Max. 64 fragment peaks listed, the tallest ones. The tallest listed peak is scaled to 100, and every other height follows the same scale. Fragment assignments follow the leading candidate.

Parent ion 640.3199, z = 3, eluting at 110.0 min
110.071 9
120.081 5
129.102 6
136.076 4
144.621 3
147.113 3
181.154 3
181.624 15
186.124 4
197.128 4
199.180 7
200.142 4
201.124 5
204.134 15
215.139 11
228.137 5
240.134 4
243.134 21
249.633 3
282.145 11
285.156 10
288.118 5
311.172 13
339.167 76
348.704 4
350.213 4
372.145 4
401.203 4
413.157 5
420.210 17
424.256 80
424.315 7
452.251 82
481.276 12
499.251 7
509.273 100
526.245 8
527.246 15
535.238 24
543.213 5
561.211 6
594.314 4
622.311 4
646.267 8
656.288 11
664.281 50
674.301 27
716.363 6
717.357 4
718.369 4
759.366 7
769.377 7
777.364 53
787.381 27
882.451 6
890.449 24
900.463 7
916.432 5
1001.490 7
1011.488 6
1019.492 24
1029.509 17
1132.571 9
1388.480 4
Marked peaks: y1 = 147.113, y2 = 204.134, y4 = 420.210, y5 = 535.238, y6 = 664.281, y7 = 777.364, y8 = 890.449, y9 = 1019.492, y10 = 1132.571, y13(2+) = 716.363, b2 = 201.124, b7 = 674.301, b8 = 787.381, b9 = 900.463, b10 = 1029.509, y1-18 = 129.102, y2-18 = 186.124, y6-18 = 646.267, y9-18 = 1001.490, b3-18 = 240.134, b6-18 = 527.246, b7-18 = 656.288, b8-18 = 769.377, b9-18 = 882.451, internal GET = 288.118, internal TGEI = 401.203
Top candidate: LSGETGEILEILEDSEGK
Probability correct: 0.99
Mods: none; Theoretical neutral mass: 1917.9419 Da; Precursor mass error: -2.1 ppm; Matched intensity: 40%; Bond coverage: 12 of 17; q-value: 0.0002

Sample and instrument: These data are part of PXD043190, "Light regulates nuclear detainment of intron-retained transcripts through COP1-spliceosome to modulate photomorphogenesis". Sample: Arabidopsis thaliana. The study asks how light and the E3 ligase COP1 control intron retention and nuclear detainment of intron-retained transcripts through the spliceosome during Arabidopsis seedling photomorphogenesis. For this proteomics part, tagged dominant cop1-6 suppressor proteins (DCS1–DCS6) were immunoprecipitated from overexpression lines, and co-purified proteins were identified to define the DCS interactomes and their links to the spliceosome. Conditions of this sample: genotype: DCS3 overexpression (HA tag); treatment: immunoprecipitation bait DCS3 (HA tag). The proteins had been digested by trypsin. Which instrument and fragmentation? Orbitrap Fusion and HCD.